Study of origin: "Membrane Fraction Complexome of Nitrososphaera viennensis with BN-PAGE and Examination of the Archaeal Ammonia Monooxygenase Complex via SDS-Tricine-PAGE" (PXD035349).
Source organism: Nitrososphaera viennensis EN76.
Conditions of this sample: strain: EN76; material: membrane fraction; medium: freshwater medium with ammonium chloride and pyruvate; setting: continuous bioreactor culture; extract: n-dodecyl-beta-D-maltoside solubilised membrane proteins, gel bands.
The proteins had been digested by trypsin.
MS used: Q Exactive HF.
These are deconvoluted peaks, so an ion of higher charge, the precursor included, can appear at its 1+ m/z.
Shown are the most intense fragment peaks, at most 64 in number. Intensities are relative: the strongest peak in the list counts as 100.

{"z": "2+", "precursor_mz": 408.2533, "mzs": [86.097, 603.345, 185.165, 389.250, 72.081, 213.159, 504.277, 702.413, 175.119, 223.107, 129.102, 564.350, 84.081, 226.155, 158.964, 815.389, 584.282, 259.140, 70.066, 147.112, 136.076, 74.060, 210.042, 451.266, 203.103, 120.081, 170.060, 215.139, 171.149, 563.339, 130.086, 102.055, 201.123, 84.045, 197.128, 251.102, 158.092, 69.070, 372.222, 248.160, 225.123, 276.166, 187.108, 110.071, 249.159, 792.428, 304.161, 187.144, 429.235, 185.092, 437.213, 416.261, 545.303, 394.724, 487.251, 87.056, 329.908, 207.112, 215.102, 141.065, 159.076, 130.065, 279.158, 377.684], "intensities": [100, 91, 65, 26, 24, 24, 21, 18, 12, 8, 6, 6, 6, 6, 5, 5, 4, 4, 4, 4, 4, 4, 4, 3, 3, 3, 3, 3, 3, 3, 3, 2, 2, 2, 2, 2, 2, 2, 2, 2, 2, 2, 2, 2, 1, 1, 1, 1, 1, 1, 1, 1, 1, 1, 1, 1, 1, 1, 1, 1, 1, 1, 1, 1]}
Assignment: IVVDLTR
Estimated confidence: 99%
Molecular formula: C36H66N10O11 | Explained intensity: 78% | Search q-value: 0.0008 | Protein's organism: Nitrososphaera viennensis | Neutral mass: 814.492 Da | Residues the ladder does not order: none
Identified fragments: 72.081 imm. V, 74.060 imm. T, 86.097 imm. L/I, 158.092 y1-NH3, 175.119 y1, 185.165 a2, 187.108 int VD-CO, 187.144 int LT-CO, 197.128 int LT-H2O, 213.159 b2, 215.102 int VD, 215.139 int LT, 259.140 y2-NH3, 276.166 y2, 372.222 y3-NH3, 389.250 y3, 429.235 int VDLT, 487.251 y4-NH3, 504.277 y4, 603.345 y5, 702.413 y6